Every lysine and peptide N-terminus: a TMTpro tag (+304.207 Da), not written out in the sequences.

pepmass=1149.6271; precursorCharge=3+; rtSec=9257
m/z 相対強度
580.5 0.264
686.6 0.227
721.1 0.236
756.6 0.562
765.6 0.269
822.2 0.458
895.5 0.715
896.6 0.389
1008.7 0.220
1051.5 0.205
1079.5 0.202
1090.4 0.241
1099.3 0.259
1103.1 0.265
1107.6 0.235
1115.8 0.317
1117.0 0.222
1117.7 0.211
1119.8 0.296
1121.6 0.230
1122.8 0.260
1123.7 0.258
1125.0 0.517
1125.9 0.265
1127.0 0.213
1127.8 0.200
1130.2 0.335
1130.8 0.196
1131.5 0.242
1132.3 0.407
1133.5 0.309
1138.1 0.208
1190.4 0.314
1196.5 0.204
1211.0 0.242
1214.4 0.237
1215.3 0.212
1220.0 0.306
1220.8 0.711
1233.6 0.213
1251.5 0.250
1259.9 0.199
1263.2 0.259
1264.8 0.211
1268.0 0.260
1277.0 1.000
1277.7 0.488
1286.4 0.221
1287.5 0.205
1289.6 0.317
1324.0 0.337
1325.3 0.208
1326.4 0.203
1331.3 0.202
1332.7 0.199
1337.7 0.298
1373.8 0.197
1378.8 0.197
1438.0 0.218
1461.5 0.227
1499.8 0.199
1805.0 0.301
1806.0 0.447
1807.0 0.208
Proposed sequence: DSSLEADHVISAIPASVLSELLPAEAAPLAR (90%)
Modified residues: only the fixed ones; Explained intensity: 29%; Cleavages seen: 8 of 30; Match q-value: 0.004; From protein: Protoporphyrinogen oxidase (PPOX, P50336); Organism: Homo sapiens; Measured neutral mass: 3445.859 Da; Residues whose order the peaks leave open: D1-I10, S11-A12, P14-L18, P23-R31
Fragment matches:
- 580.5: b8^2 or y6-H2O
- 686.6: b10^2
- 765.6: b12^2
- 822.2: b13^2
- 895.5: y9
- 896.6: y9+i
- 1008.7: y10
- 1090.4: b19-H2O^2
- 1099.3: b19^2
- 1121.6: y11
- 1220.0: b21^2
- 1233.6: y12-NH3
- 1277.0: b22^2
- 1337.7: y13
- 1805.0: y18

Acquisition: Derived from Homo sapiens. Proteins were digested with trypsin. MS/MS on Orbitrap Fusion Lumos, fragmentation by CID. Fragment tolerance: 0.5 m/z.